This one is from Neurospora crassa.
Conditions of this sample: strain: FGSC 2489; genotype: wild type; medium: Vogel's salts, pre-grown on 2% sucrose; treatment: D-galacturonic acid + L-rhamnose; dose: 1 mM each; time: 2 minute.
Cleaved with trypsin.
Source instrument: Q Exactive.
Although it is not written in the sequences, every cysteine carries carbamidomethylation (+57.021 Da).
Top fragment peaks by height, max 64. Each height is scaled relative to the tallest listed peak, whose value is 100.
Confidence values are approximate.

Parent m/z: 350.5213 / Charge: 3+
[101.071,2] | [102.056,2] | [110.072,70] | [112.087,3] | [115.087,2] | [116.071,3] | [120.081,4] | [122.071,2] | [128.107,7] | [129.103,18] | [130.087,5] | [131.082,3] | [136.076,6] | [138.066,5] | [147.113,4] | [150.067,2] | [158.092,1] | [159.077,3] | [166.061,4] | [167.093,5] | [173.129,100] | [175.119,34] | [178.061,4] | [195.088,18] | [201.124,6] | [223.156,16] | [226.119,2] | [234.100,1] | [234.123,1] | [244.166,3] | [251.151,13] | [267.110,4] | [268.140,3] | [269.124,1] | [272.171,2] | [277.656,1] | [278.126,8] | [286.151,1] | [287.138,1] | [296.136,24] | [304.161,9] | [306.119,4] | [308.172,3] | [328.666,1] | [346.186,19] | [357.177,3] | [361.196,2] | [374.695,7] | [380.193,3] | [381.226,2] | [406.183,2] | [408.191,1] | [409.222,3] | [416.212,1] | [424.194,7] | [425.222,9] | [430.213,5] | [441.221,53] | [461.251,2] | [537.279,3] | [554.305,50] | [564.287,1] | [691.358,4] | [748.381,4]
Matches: {"SLTGHIHER": 0.99}
Mods: none; Elemental formula: C44H72N16O14; Theoretical neutral mass: 1048.5414 Da; Error: +0.6 ppm; Intensity explained: 83%; Bonds covered: 7 of 8; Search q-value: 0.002; Source protein: Protein arg-6, mitochondrial (arg-6, P54898); Residues: 741-749; Protein's organism: Neurospora crassa; Precursor neutral mass: 1048.542 Da
Labelled peaks:
[101.071,2] = ? | [102.056,2] = imm(E) | [110.072,70] = imm(H) | [112.087,3] = imm(R-NH3) | [115.087,2] = ? | [116.071,3] = ? | [120.081,4] = ? | [122.071,2] = ? | [128.107,7] = ? | [129.103,18] = ? | [130.087,5] = ? | [131.082,3] = internal-TG-CO | [136.076,6] = ? | [138.066,5] = ? | [147.113,4] = ? | [150.067,2] = ? | [158.092,1] = y1-NH3 | [159.077,3] = internal-TG | [166.061,4] = ? | [167.093,5] = internal-GH-CO | [173.129,100] = a2 | [175.119,34] = y1 | [178.061,4] = ? | [195.088,18] = internal-GH | [201.124,6] = b2 | [223.156,16] = internal-HI-CO | [226.119,2] = ? | [234.100,1] = ? | [234.123,1] = ? | [244.166,3] = ? | [251.151,13] = internal-HI | [267.110,4] = internal-HE | [268.140,3] = ? | [269.124,1] = ? | [272.171,2] = ? | [277.656,1] = y4²⁺ | [278.126,8] = internal-TGH-H2O | [286.151,1] = y2-H2O | [287.138,1] = y2-NH3 | [296.136,24] = internal-TGH | [304.161,9] = y2 | [306.119,4] = ? | [308.172,3] = internal-GHI | [328.666,1] = ? | [346.186,19] = y5²⁺ | [357.177,3] = ? | [361.196,2] = ? | [374.695,7] = y6²⁺ | [380.193,3] = internal-IHE | [381.226,2] = ? | [406.183,2] = ? | [408.191,1] = ? | [409.222,3] = internal-LTGH | [416.212,1] = y7-H2O²⁺ | [424.194,7] = y3-NH3 | [425.222,9] = y7²⁺ | [430.213,5] = ? | [441.221,53] = y3 | [461.251,2] = ? | [537.279,3] = y4-NH3 | [554.305,50] = y4 | [564.287,1] = ? | [691.358,4] = y5 | [748.381,4] = y6